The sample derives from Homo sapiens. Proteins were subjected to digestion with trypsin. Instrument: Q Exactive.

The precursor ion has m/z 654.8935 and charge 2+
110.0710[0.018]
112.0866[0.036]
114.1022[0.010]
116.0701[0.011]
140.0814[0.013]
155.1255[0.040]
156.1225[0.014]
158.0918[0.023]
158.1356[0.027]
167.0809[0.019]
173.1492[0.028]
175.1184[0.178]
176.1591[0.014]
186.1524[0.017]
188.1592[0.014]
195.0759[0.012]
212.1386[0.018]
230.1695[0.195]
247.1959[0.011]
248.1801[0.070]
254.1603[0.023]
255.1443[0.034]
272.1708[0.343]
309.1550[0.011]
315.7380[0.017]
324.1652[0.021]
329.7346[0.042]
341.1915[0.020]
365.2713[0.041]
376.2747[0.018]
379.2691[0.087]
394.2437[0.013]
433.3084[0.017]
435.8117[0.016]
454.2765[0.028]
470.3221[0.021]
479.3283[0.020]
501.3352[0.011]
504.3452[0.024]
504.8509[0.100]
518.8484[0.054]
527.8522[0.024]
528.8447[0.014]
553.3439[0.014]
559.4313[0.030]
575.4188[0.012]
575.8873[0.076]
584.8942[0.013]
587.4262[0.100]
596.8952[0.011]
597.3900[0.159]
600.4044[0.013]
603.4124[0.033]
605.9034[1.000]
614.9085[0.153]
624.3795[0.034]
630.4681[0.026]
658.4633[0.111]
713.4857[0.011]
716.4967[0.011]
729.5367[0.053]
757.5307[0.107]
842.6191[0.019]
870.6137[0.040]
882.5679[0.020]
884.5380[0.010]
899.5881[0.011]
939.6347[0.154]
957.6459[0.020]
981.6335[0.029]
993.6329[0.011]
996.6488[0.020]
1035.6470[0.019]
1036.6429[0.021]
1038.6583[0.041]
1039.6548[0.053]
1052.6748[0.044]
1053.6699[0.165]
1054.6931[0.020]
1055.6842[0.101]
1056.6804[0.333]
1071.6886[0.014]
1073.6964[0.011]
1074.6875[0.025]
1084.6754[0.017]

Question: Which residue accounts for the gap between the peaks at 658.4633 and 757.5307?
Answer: The residue mass of valine (V) is 99.0684, which matches the gap of 99.0674.

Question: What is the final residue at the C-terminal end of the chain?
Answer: Arginine (R)

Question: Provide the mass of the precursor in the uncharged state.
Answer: 1307.772 Da; that is (m/z − 1.00728) times 2.

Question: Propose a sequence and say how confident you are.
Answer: (+229.16)-K(+229.16)AVLS(+79.97)PR
Confidence in the match: high, 99%

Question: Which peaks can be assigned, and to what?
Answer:
* 605.90 = p-H3PO4^2
* 272.17 = y2
* 230.17 = whole tag
* 175.12 = y1
* 939.63 = b5-H3PO4
* 658.46 = b2
* 757.53 = b3
* 587.43 = b1
* 518.85 = b6-H3PO4^2
* 729.54 = a3
* 870.61 = b4
* 112.09 = Imm-R-NH3
* 255.14 = y2-NH3
* 624.38 = y6-H3PO4
* 559.43 = a1
* 454.28 = y4-H3PO4
* 630.47 = a2
* 158.09 = y1-NH3
* 254.16 = y2-H2O
* 470.32 = b5-H3PO4^2
* 341.19 = y3-H3PO4
* 842.62 = a4
* 435.81 = b4^2
* 553.34 = y5-H3PO4

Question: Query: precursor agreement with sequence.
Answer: The calculated value is m/z 654.8939, and the resulting error is -0.6 ppm.